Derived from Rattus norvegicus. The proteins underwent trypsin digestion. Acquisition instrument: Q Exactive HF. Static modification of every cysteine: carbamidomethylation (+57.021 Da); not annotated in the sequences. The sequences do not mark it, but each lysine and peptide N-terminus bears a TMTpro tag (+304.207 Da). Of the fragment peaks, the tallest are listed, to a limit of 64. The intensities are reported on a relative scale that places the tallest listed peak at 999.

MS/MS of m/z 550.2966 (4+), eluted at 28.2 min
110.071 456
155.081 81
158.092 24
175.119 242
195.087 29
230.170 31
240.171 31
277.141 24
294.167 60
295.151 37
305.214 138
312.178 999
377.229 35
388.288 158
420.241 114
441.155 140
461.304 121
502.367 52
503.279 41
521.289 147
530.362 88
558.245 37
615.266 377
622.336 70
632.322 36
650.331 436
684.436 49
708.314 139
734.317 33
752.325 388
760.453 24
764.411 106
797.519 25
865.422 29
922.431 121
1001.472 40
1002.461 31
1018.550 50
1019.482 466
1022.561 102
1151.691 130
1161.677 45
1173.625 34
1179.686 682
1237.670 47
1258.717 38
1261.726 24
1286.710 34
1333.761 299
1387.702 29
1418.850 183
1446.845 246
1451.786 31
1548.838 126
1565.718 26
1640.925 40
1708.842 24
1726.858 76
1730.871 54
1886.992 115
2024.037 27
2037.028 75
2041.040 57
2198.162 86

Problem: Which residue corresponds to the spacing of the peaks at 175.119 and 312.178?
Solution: They sit 137.059 apart, and that matches histidine (H) (residue mass 137.059).

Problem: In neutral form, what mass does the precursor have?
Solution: In daltons, 2197.157, from (m/z − 1.00728) × 4.

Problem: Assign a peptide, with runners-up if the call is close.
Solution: DTEPKPGLHGMDHR
P(correct): 99%

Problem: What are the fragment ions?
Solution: 110.071 (immonium H), 155.081 (internal-PG), 158.092 (y1-NH3), 175.119 (y1), 195.087 (internal-HG), 294.167 (y2-H2O), 295.151 (y2-NH3), 305.214 (intact tag), 312.178 (y2), 420.241 (b1), 441.155 (internal-HGMD), 502.367 (internal-PK-CO), 503.279 (b2-H2O), 521.289 (b2), 530.362 (internal-PK), 558.245 (y4), 615.266 (y5), 622.336 (a3), 632.322 (b3-H2O), 650.331 (b3), 684.436 (internal-PKPG), 734.317 (y6-H2O), 752.325 (y6), 760.453 (internal-TEPK), 797.519 (internal-PKPGL), 922.431 (y8), 1001.472 (y9-H2O), 1002.461 (y9-NH3), 1019.482 (y9), 1151.691 (a5), 1161.677 (b5-H2O), 1179.686 (b5), 1333.761 (b7), 1418.850 (a8), 1446.845 (b8), 1451.786 (y10), 1548.838 (y11), 1640.925 (b10), 1886.992 (b12), 2024.037 (b13), 2198.162 (prec)

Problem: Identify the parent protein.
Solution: IQ motif and SEC7 domain-containing protein 1 (Iqsec1, A0A0G2JUG7), residues 277 to 290.